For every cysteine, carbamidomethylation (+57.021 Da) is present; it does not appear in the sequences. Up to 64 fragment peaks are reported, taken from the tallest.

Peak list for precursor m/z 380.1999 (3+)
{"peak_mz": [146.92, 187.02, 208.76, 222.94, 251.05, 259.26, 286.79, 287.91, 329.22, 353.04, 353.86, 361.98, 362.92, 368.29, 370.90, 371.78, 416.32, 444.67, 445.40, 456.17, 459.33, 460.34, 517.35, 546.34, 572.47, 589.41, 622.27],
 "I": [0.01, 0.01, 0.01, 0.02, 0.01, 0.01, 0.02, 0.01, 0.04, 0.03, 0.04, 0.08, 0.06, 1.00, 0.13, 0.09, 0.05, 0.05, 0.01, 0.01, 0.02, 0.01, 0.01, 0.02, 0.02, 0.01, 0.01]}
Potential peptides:
  GYQDASTKIR (confidence 90%)
Modified residues: none
Theoretical neutral mass: 1137.5778 Da
Matched intensity: 5%
Backbone bonds with an ion: 1 of 9
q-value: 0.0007
Residues the ladder does not order: G1-T7, K8-R10
Matched peaks: 329.22 y6-H2O²⁺; 416.32 y3

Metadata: The sample material stems from Homo sapiens. Conditions of this sample: strain: MCF-7; material: cells; extract: immunoprecipitate, in-gel trypsin digest. Protease: trypsin. Fragments were measured at unit resolution, so match them within 0.5 m/z.